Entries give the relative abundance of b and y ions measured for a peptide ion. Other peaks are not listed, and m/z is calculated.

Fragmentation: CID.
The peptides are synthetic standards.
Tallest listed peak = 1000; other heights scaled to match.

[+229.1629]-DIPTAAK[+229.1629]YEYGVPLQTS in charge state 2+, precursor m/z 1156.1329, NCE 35
	(345.20,50) [b1+]
	(458.28,120) [b2+]
	(545.29,150) [y5+]
	(656.38,20) [b4+]
	(659.89,20) [b8++]
	(724.41,140) [b9++]
	(727.42,30) [b5+]
	(798.46,30) [b6+]
	(805.95,130) [b10++]
	(834.46,580) [b11++]
	(864.45,10) [y8+]
	(883.99,1000) [b12++]
	(932.52,50) [b13++]
	(989.06,210) [b14++]
	(1053.09,170) [b15++]
	(1103.61,50) [b16++]
	(1155.71,30) [b7+]
	(1156.55,50) [y10+]
	(1318.78,50) [b8+]
	(1447.82,110) [b9+]
	(1513.81,30) [y11+]
	(1584.85,30) [y12+]
	(1610.88,90) [b10+]
	(1655.88,10) [y13+]
	(1667.90,90) [b11+]
	(1766.97,490) [b12+]
	(1853.98,90) [y15+]
	(1967.07,30) [y16+]
	(1977.11,10) [b14+]

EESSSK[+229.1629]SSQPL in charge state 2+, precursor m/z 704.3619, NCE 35
	(229.15,460) [y2+]
	(259.09,10) [b2+]
	(346.12,20) [b3+]
	(357.21,30) [y3+]
	(439.23,10) [b6++]
	(444.25,40) [y4+]
	(444.77,50) [y6++]
	(482.74,20) [b7++]
	(488.29,50) [y7++]
	(520.19,30) [b5+]
	(526.26,30) [b8++]
	(531.28,60) [y5+]
	(531.80,40) [y8++]
	(575.32,200) [y9++]
	(590.29,330) [b9++]
	(638.81,270) [b10++]
	(639.84,110) [y10++]
	(877.45,120) [b6+]
	(888.54,50) [y6+]
	(964.48,40) [b7+]
	(975.57,30) [y7+]
	(1051.51,110) [b8+]
	(1062.60,10) [y8+]
	(1149.63,10) [y9+]
	(1179.57,1000) [b9+]

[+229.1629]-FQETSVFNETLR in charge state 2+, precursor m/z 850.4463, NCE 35
	(288.20,30) [y2+]
	(377.24,500) [b1+]
	(389.25,270) [y3+]
	(390.21,40) [y6++]
	(505.30,450) [b2+]
	(518.29,70) [y4+]
	(598.30,30) [y10++]
	(632.34,160) [y5+]
	(634.34,750) [b3+]
	(735.39,360) [b4+]
	(779.40,410) [y6+]
	(822.42,480) [b5+]
	(878.47,200) [y7+]
	(921.49,780) [b6+]
	(965.51,440) [y8+]
	(1066.55,1000) [y9+]
	(1068.56,540) [b7+]
	(1182.60,250) [b8+]
	(1195.60,480) [y10+]
	(1311.64,400) [b9+]
	(1323.65,600) [y11+]
	(1412.69,170) [b10+]
	(1525.77,220) [b11+]

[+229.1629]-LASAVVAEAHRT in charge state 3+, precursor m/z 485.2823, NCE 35
	(207.12,20) [y3++]
	(242.63,70) [y4++]
	(276.17,90) [y2+]
	(307.16,40) [y5++]
	(343.25,290) [b1+]
	(392.21,260) [y7++]
	(413.23,240) [y3+]
	(414.29,100) [b2+]
	(441.74,60) [y8++]
	(477.26,60) [y9++]
	(501.32,40) [b3+]
	(556.30,10) [y11++]
	(572.36,470) [b4+]
	(589.84,180) [b10++]
	(613.31,440) [y5+]
	(667.89,20) [b11++]
	(671.43,1000) [b5+]
	(684.34,580) [y6+]
	(770.50,260) [b6+]
	(783.41,130) [y7+]
	(841.53,50) [b7+]
	(970.58,20) [b8+]
	(1041.61,10) [b9+]